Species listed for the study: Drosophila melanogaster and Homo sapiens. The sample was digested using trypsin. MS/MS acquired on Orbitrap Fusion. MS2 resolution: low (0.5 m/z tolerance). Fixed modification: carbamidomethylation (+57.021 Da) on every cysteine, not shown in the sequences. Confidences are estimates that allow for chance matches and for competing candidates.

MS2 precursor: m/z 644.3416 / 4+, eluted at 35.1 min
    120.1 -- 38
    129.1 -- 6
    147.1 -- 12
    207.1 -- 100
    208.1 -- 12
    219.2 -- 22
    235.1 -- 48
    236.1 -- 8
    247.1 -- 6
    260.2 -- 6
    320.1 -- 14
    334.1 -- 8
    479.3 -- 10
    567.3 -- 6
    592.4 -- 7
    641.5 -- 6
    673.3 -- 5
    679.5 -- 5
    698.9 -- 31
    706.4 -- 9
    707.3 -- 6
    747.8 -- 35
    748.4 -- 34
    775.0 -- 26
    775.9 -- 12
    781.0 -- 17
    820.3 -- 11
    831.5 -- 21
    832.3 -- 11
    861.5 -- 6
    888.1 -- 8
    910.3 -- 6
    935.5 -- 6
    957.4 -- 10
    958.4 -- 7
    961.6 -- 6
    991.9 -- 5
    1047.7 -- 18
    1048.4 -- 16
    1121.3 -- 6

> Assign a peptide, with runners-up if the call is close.
SFVFGDFLLHVQNIHFENGLLK [very high]

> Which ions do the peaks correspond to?
147.1 [y1], 260.2 [y2], 673.3 [y6], 820.3 [y7], 957.4 [y8], 479.3 [y8++], 706.4 [y12++], 775.0 [y13++], 831.5 [y14++], 888.1 [y15++], 592.4 [y15+++], 961.6 [y16++], 641.5 [y16+++], 1047.7 [y18++], 698.9 [y18+++], 1121.3 [y19++], 747.8 [y19+++], 781.0 [y20+++], 235.1 [b2], 334.1 [b3], 129.1 [y1-H2O], 207.1 [a2], 120.1 [immonium F], 958.4 [y8 M+1]

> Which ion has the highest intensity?
That's a2 at m/z 207.1, in other words the first 2 residues (SF), charge 1+, minus CO.